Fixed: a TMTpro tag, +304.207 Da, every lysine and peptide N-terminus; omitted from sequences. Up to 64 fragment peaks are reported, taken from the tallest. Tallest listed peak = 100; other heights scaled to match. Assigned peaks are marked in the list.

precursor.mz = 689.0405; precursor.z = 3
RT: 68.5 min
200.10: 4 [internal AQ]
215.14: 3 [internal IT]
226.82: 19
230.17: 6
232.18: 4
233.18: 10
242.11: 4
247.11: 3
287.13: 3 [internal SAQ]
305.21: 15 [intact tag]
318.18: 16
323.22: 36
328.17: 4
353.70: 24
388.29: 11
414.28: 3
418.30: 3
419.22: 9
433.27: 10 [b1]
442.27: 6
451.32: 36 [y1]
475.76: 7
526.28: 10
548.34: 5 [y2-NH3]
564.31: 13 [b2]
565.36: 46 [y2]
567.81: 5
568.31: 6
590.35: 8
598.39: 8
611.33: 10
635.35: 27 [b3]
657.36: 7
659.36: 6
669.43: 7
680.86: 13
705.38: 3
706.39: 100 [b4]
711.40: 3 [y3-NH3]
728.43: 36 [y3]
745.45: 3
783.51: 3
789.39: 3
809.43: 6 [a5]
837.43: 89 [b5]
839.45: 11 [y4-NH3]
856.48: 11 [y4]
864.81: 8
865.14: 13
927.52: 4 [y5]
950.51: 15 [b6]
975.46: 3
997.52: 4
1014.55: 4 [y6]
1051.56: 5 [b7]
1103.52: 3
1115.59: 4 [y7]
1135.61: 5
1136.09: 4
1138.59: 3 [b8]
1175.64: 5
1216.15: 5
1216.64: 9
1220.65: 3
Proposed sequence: QMAAMITSAQYNK [almost certain, 99%]
Modified residues: only the fixed ones
Chemical formula: C77[13C]14H151N19[15N]4O26S2
Explained intensity: 59%
Bond coverage: 12 of 12
Source protein: Outer membrane protein (Bd1408, Q6MN54)
Location: 263-275
Neutral mass: 2064.100 Da
Residues whose order the peaks leave open: none

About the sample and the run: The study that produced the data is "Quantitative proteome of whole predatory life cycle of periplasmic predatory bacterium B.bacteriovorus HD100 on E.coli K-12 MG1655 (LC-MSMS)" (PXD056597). Sample species: Bdellovibrio bacteriovorus HD100. Experimental condition: strain: HD100 and K-12 MG1655; material: cell pellet; genotype: wild type; medium: Ca/HEPES buffer. Protease: trypsin. Which instrument? Orbitrap Fusion Lumos.